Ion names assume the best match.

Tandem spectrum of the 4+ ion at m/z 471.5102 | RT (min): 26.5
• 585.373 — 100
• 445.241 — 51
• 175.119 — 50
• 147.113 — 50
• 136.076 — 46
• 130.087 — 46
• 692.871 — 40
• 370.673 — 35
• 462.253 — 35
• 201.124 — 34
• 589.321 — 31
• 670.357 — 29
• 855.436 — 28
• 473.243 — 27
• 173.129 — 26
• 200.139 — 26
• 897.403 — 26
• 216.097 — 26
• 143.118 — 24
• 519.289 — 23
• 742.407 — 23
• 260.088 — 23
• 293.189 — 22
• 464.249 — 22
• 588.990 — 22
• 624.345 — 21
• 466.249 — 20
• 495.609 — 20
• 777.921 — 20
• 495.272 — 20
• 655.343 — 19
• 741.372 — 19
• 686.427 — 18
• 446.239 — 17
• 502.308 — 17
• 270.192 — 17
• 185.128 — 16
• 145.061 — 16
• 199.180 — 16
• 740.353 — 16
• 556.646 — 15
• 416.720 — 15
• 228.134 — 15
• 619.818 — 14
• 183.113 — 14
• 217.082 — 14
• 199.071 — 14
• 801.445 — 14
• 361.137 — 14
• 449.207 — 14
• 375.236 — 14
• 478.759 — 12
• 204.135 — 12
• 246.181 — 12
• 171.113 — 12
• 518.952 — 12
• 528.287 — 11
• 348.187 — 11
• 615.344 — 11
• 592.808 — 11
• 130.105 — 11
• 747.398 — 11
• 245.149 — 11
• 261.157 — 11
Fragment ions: 130.087 (y1-NH3+); 136.076 (imm Y); 147.113 (y1+); 199.071 (b2-NH3+); 216.097 (b2+); 246.181 (y2+); 462.253 (y11+++); 495.272 (y12+++); 495.609 (y12+++ iso1); 502.308 (y8++); 518.952 (y13+++); 556.646 (y14+++); 615.344 (y10-H2O++); 624.345 (y10++); 692.871 (y11++); 742.407 (y12++); 777.921 (y13++)
Peptide call: TNLAVHEDKNRVPYVK - almost certain
Molecular formula: C83H135N25O25
Error: +3.0 ppm
Explained intensity: 30%
Bond coverage: 8 of 15
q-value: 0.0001
Stretches of unproven order: T1-N2, E7-D8, K9-Y14

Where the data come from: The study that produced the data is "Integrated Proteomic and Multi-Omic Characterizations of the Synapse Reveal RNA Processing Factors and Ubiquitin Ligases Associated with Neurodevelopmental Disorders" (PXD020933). The study's record names Homo sapiens and Mus musculus. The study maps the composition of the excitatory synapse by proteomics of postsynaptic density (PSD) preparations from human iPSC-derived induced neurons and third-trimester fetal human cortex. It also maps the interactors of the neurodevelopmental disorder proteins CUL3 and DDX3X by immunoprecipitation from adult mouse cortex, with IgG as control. Sample details: strain: hiPSC-derived induced neurons; material: induced neurons; time: 3 weeks; extract: postsynaptic density fraction. Cleaved with trypsin. Mass spectrometer Q Exactive, fragmentation HCD.